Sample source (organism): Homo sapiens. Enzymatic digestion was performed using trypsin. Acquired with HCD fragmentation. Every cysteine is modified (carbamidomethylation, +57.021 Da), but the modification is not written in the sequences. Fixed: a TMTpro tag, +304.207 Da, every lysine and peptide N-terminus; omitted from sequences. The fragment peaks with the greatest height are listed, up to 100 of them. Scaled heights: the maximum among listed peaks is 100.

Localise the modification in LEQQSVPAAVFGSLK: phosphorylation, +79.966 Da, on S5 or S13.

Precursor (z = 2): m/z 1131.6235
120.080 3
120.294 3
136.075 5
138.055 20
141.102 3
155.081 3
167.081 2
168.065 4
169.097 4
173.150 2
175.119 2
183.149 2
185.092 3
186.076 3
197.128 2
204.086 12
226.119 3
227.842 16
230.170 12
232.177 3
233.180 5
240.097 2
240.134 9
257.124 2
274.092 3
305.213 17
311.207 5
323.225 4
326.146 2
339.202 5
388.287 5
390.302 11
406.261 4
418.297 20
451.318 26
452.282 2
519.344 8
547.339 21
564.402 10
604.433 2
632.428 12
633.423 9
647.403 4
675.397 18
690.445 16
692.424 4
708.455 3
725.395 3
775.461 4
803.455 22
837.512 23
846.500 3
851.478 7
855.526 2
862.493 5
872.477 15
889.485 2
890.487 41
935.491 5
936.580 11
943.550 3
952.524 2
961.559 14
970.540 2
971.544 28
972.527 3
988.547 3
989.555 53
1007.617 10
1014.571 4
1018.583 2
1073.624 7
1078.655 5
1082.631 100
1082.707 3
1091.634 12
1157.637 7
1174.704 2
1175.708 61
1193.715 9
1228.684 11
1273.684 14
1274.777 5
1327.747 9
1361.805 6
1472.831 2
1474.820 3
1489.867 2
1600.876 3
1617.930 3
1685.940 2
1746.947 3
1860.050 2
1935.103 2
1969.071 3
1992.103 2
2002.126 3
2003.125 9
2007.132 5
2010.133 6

Modification site S13, peptide LEQQSVPAAVFGS(ph)LK. Ion evidence (b5 at 890.487, b6 at 989.555 and y9 at 1273.684) fits S13, not S5.

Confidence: 99%
Identified fragments:
imm F: 120.080
internal PA-28: 141.102
internal PA: 169.097
internal VP: 197.128
internal PAA: 240.134
internal QQ: 257.124
cleaved tag: 305.213
internal VPAA: 339.202
a1: 390.302
b1: 418.297
y1: 451.318
a2: 519.344
b2: 547.339
y2: 564.402
y3-98: 633.423
a3: 647.403
b3: 675.397
y4-98: 690.445
a4: 775.461
b4: 803.455
y5-98: 837.512
a5: 862.493
b5-18: 872.477
b5: 890.487
y5: 935.491
y6-98: 936.580
a6: 961.559
b6-18: 971.544
b6-17: 972.527
b6: 989.555
y7-98: 1007.617
y8-98: 1078.655
precursor-98^2+: 1082.631
b8: 1157.637
y9-98: 1175.708
b9: 1228.684
y9: 1273.684
y10-98: 1274.777
b10: 1327.747
y11-98: 1361.805
b11: 1474.820
y12-98: 1489.867
y13-98: 1617.930